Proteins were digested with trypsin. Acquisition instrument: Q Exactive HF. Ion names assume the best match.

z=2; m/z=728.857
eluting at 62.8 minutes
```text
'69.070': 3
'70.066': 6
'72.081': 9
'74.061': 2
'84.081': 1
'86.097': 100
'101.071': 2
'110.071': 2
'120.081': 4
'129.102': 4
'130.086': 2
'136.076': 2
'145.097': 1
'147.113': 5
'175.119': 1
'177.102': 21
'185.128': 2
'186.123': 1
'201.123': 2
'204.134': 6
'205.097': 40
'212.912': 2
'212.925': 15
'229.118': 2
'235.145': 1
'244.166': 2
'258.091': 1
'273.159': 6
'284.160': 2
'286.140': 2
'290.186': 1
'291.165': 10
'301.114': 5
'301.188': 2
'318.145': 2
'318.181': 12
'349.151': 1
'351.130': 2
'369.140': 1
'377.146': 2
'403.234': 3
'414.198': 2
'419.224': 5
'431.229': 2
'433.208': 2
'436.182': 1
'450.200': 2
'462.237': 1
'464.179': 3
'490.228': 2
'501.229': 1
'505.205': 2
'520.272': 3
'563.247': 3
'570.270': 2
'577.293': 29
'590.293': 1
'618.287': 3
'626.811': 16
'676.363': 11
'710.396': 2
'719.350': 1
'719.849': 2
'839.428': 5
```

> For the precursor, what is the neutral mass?
Taking the proton mass 1.00728 off the m/z and then multiplying by 2 gives 1455.699 Da.

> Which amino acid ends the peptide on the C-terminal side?
Lysine, symbol K.

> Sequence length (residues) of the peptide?
Residue count: 14.

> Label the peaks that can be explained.
y1 147.113; y2 204.134; y3 291.165; y4 419.224; y5 520.272; y6 577.293; y7 676.363; y8 839.428; y11^2+ 570.270; y12^2+ 626.811; b2 205.097; b3 318.181; b4 433.208; b5 490.228; b6 618.287; y1-18 129.102; y1-17 130.086; y2-18 186.123; y3-18 273.159; a2 177.102; a3 290.186; a5 462.237; a6 590.293; precursor-18^2+ 719.849; internal-IN(deam)-28 201.123; internal-IN(deam) 229.118; internal-IN(deam)G 286.140; internal-N(deam)GQ 301.114; internal-GQY 349.151; internal-IN(deam)GQ 414.198; internal-N(deam)GQY 464.179; V immonium 72.081; T immonium 74.061; K-17 immonium 84.081; L/I immonium 86.097; Q immonium 101.071; F immonium 120.081; Y immonium 136.076

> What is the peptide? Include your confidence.
GFIN(deam)GQYVGTQSGK
Reliability: 0.99
Not ruled out: -